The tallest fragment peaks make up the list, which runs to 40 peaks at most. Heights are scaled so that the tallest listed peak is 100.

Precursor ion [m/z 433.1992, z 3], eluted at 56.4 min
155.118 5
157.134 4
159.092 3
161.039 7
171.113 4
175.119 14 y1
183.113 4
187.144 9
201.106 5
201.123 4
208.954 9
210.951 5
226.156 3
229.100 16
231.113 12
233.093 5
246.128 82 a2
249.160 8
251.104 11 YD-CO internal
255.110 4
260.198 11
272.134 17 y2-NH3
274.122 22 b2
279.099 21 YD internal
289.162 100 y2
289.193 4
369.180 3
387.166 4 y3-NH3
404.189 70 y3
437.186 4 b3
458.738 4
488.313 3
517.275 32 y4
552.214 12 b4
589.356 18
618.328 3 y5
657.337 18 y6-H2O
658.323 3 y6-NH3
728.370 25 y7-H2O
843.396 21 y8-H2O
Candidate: C[Carbamidomethyl]LYDAGTLDNR
Certainty: 0.99
Alternative assignments: none found
Modified residues: carbamidomethylation on C1
Molecular formula: C53H84N16O20S
Calculated mass: 1296.5769 Da
Error: -0.8 ppm
Explained intensity: 75%
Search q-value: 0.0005
Observed mass: 1296.576 Da
Residues the ladder does not order: C1-L2, A5-G6

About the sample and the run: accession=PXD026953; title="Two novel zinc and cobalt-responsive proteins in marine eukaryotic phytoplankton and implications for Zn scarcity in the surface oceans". Log-phase biomass pooled from duplicate cultures; SDS/HEPES lysis, DTT/iodoacetamide, magnetic bead (SP3-like) cleanup, overnight trypsin digestion; reverse-phase LC-MS/MS on a Q Exactive, technical triplicate injections, spectral counting. Recorded for this sample: organism: Thalassiosira pseudonana; strain: CCMP1335; material: whole cells; treatment: cobalt added (no zinc); time: log phase; medium: EDTA-buffered trace metal seawater medium. Digestion enzyme: trypsin. The instrument was Q Exactive.